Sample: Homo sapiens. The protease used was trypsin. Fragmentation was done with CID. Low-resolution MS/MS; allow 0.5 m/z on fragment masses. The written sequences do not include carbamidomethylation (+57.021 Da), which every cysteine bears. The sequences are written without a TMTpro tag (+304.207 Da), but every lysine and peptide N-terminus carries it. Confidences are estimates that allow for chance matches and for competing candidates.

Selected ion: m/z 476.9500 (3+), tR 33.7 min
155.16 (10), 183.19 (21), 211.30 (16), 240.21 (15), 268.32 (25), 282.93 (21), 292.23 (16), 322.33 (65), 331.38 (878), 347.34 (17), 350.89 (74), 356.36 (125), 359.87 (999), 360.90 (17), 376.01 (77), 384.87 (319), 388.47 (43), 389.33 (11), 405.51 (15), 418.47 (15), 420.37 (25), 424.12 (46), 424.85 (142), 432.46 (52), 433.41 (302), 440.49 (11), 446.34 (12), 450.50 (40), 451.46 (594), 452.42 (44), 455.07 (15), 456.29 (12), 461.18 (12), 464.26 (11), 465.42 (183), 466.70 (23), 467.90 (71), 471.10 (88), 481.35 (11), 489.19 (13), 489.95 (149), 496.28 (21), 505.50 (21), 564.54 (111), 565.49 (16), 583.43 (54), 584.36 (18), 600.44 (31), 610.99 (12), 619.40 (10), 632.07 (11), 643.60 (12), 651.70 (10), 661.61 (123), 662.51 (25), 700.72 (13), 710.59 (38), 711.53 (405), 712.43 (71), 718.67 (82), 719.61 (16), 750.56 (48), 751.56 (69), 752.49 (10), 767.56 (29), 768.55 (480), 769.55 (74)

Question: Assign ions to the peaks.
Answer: 282.93 y2++; 331.38 y3++; 356.36 b3++; 359.87 y4++; 384.87 b4++; 420.37 b1; 433.41 b5++ or y1-H2O; 451.46 y1; 452.42 y1 M+1; 471.10 precursor-H2O+++; 489.95 b6++; 505.50 y6++; 564.54 y2; 565.49 y2 M+1; 583.43 b2; 584.36 b2 M+1; 661.61 y3; 662.51 y3 M+1; 711.53 b3; 712.43 b3 M+1; 718.67 y4; 719.61 y4 M+1; 750.56 b4-H2O; 768.55 b4; 769.55 b4 M+1

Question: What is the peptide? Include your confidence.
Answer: DYQGPLK [firm]